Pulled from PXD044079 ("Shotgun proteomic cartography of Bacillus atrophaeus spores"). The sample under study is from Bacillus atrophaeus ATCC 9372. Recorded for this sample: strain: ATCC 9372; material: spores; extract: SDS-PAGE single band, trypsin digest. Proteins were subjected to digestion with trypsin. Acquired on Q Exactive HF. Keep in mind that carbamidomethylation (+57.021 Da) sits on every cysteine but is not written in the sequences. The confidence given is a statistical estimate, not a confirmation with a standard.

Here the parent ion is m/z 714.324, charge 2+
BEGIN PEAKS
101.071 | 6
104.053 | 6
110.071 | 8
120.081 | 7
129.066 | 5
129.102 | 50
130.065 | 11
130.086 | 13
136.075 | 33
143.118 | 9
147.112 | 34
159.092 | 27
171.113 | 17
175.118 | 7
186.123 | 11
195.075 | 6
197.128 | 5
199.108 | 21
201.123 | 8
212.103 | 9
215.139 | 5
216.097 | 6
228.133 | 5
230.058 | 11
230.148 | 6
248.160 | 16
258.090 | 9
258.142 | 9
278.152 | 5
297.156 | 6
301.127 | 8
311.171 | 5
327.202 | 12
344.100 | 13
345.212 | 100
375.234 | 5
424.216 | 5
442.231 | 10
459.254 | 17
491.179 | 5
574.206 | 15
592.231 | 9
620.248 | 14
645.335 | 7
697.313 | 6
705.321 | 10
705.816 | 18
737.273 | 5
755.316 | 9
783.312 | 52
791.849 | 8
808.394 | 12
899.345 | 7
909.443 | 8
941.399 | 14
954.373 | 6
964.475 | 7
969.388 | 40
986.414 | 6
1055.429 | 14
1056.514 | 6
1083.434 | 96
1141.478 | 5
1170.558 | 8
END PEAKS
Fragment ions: none
Candidates, best first: no confident match
Precursor neutral mass: 1426.633 Da